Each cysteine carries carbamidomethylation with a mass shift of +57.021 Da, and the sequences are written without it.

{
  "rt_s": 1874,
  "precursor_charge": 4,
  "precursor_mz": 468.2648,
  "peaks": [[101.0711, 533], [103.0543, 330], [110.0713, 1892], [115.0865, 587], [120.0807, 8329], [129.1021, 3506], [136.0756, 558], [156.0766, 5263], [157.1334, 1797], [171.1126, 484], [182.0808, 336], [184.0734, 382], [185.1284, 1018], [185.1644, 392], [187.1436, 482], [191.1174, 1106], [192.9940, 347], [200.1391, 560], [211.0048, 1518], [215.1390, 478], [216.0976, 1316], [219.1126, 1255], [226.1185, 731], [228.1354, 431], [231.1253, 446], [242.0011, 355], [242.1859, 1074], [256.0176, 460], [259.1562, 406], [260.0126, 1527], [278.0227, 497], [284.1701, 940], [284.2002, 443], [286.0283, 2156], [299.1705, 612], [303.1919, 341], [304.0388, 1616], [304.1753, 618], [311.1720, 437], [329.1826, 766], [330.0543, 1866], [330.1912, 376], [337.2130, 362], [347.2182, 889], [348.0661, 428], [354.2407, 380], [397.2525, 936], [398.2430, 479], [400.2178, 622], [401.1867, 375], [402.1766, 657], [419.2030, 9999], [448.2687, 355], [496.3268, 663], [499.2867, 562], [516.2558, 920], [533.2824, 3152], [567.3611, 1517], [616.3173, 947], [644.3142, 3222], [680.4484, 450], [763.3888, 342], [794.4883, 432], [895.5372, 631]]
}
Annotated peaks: y1 156.0766; y2 284.1701; y3 397.2525; y4 496.3268; y5 567.3611; y6 680.4484; y7 794.4883; y8 895.5372; y8^2 448.2687; b2 304.1753; b3 419.2030; b4 516.2558; b5 644.3142; b3-H2O 401.1867; b3-NH3 402.1766; a5 616.3173; int(AL-CO) 157.1334; int(AV) 171.1126; int(AL) 185.1284; int(LT-CO) 187.1436; int(FA-CO) 191.1174; int(NI-CO) 200.1391; int(LT) 215.1390; int(TN) 216.0976; int(FA) 219.1126; int(PQ) 226.1185; int(NI) 228.1354; int(LK) 242.1859; int(NIA) 299.1705; int(LTN-H2O) 311.1720; int(LTN) 329.1826; int(ALTN) 400.2178; Q immonium 101.0711; H immonium 110.0713; F immonium 120.0807
Proposed peptide: RFDPQFALTNIAVLKH, probability 0.99
Elemental formula: C87H136N24O22
Precursor error: +2.1 ppm
Matched intensity: 67%
Source protein: HLA class II histocompatibility antigen, DQ alpha 1 chain (HLA-DQA1, P01909)
Position in protein: 78-93
Measured neutral mass: 1869.030 Da
Order not fixed by the main ion series: R1-F2, F6-L8

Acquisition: The specimen is from Homo sapiens. Experimental condition: strain: EBV-transformed B-lymphoblastoid cell line; material: cells; medium: RPMI with 10% fetal calf serum; extract: HLA-DQ bound peptides, anti-DQ affinity purification and acid elution; method: nano-LC C18, Q Exactive data-dependent acquisition, positive mode. How were the ions fragmented? By HCD.